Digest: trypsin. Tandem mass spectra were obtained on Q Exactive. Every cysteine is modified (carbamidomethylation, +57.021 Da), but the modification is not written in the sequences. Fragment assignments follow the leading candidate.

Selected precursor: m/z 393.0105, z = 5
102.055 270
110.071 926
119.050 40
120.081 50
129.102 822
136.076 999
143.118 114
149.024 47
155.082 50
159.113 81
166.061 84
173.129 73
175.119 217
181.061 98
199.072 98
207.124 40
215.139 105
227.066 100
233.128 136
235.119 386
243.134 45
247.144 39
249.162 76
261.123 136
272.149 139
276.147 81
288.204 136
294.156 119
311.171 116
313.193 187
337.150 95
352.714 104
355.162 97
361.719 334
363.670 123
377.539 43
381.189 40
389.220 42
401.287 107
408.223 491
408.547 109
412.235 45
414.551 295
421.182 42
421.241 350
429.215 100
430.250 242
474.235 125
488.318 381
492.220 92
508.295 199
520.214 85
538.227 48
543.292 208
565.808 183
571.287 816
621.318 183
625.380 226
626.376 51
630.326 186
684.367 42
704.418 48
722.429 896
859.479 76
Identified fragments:
- 136.076: Imm-Y
- 110.071: Imm-H
- 722.429: y6
- 571.287: b5-H2O
- 408.223: b4-H2O
- 235.119: internal-HP
- 488.318: y4
- 421.241: y7-H2O^2
- 361.719: y6^2
- 102.055: a1
- 430.250: y7^2
- 625.380: y5
- 175.119: y1
- 508.295: y9^2
- 313.193: y5^2
- 630.326: y11^2
- 565.808: y10^2
- 621.318: y11-H2O^2
- 233.128: internal-PY-CO
- 261.123: internal-PY
- 288.204: y2
- 294.156: internal-GVH
- 311.171: b3-H2O
- 401.287: y3
- 215.139: internal-IE-CO
- 352.714: y6-H2O^2
- 859.479: y7
- 704.418: y6-H2O
- 243.134: internal-IE
- 377.539: y10^3
- 684.367: b6-H2O
- 389.220: internal-KPY
- 207.124: internal-HP-CO
What it could be:
1. EAKPYIEDGVHPHSLIR | secure
Modifications: none; Chemical formula: C88H137N25O26; Calculated mass: 1960.0167 Da; Bond coverage: 10 of 16; Residues whose order the peaks leave open: E1-I6, G9-V10